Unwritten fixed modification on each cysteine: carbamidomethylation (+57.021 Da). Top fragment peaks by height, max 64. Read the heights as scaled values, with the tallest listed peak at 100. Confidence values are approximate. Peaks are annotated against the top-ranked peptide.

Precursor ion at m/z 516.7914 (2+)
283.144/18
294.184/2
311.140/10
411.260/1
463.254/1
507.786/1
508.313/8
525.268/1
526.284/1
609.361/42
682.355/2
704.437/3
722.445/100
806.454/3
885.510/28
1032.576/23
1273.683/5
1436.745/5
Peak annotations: 294.18 = y2; 508.31 = y3; 609.36 = y4; 722.45 = y5; 885.51 = y6; 311.14 = b2; 525.27 = b4; 704.44 = y5-H2O; 283.14 = a2; 507.79 = parent-H2O 2+; 1032.58 = parent; 463.25 = int TK[+86.0368]F
Putative peptide: FYITK[+86.0368]FK (strong)
Chemical formula: C53H77N9O12
Monoisotopic mass: 1031.5692 Da
Cleavages seen: 5 of 6
Species: Mus musculus
Residues whose order the peaks leave open: F6-K7

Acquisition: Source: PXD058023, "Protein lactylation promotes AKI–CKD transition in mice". Sample source (organism): Mus musculus. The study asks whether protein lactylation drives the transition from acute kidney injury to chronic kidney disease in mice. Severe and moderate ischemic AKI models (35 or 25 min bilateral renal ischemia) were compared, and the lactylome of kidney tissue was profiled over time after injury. Sample conditions: material: kidney. Protease for the digest: trypsin. Recorded on timsTOF Pro. The peak lists were processed by MaxQuant, which moves fragments of known charge to their 1+ m/z.